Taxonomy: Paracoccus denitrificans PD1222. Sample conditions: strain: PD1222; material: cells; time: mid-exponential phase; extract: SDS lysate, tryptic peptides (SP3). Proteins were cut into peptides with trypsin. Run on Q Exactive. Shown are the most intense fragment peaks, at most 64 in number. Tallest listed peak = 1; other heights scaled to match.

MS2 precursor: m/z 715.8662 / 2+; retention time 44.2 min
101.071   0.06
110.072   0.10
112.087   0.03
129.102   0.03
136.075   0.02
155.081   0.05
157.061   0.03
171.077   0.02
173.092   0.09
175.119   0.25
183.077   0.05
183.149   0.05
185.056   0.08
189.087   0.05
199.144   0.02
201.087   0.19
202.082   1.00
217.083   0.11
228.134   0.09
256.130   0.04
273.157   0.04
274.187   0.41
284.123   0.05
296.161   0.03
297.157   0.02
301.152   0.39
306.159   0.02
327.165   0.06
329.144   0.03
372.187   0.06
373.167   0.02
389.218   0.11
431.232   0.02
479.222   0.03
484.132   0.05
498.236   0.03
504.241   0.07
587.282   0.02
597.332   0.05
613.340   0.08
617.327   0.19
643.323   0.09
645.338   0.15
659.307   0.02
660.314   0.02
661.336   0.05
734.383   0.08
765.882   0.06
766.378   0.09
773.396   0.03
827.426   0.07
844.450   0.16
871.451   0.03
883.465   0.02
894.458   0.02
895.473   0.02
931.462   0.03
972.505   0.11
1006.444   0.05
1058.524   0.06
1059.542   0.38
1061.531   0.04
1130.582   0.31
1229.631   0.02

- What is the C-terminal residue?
  Arginine, R.

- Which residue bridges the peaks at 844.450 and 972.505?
  Gap of 128.055 observed, consistent with residue mass 128.059 for glutamine (Q).

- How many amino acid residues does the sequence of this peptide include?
  13 residues long.

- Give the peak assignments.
  - 175.119: y1
- 274.187: y2
- 389.218: y3
- 504.241: y4
- 617.327: y5
- 844.450: y7
- 972.505: y8
- 1059.542: y9
- 1130.582: y10
- 202.082: b2
- 301.152: b3
- 372.187: b4
- 587.282: b6
- 827.426: y7-NH3
- 185.056: b2-NH3
- 284.123: b3-NH3
- 273.157: a3
- 228.134: internal QV
- 101.071: imm. Q
- 112.087: imm. R-NH3

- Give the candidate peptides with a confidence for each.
  SNVASQQVLDDVR, probability 99%

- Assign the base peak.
  The annotation at m/z 202.082 is b2, which stands for the first 2 residues (SN), charge 1+.